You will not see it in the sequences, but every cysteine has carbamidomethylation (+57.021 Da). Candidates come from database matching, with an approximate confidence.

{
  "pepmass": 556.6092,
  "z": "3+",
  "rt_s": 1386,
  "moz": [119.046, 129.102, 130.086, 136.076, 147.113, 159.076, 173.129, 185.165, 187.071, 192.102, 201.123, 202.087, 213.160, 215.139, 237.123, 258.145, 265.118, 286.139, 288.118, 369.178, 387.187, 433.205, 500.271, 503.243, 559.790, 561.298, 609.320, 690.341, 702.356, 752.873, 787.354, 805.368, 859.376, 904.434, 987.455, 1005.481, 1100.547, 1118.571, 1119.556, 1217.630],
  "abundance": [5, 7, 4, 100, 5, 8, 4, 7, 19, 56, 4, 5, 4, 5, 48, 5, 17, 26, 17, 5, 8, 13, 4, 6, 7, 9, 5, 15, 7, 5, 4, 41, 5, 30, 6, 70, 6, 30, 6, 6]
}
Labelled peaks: {"129.10": "y(1)-18", "130.09": "y(1)-17", "136.08": "imm(Y)", "147.11": "y(1)", "159.08": "internal-TG", "173.13": "internal-TV-28", "185.17": "internal-VL-28", "187.07": "internal-GE", "201.12": "internal-TV", "213.16": "internal-VL", "215.14": "internal-LT", "237.12": "a(2)", "258.15": "internal-EK", "265.12": "b(2)", "286.14": "internal-GEV", "288.12": "internal-TGE", "387.19": "internal-TGEV", "433.21": "y(4)", "503.24": "y(9)(2+)", "559.79": "y(10)(2+)", "561.30": "y(5)", "609.32": "y(11)(2+)", "690.34": "y(6)", "702.36": "y(13)(2+)", "752.87": "y(14)(2+)", "787.35": "y(7)-18", "805.37": "y(7)", "904.43": "y(8)", "1005.48": "y(9)", "1100.55": "y(10)-18", "1118.57": "y(10)", "1217.63": "y(11)"}
Possible identities:
* YTGEVLTVDEKGNDK (high)
Theoretical neutral mass: 1666.8050 Da; Precursor error: +0.5 ppm; Bond coverage: 11 of 14; Protein: Succinate dehydrogenase [ubiquinone] flavoprotein subunit, mitochondrial (SMACR_01605, A0A8S9A099); Order not shown by the fragments: G3-E4, G12-D14

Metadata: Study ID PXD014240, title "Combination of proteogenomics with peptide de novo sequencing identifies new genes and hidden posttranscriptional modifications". The sample was prepared from Sordaria macrospora. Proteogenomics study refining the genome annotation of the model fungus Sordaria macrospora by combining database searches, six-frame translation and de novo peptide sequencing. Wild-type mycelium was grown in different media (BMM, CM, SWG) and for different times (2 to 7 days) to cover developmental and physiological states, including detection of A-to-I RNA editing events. Sample conditions: strain: R19027 (wild type); genotype: wild type; genome: PRJNA391581; material: mycelium; time: 7 days; medium: BMM liquid medium; method: trypsin digestion, pH 8. Proteolytic enzyme: trypsin.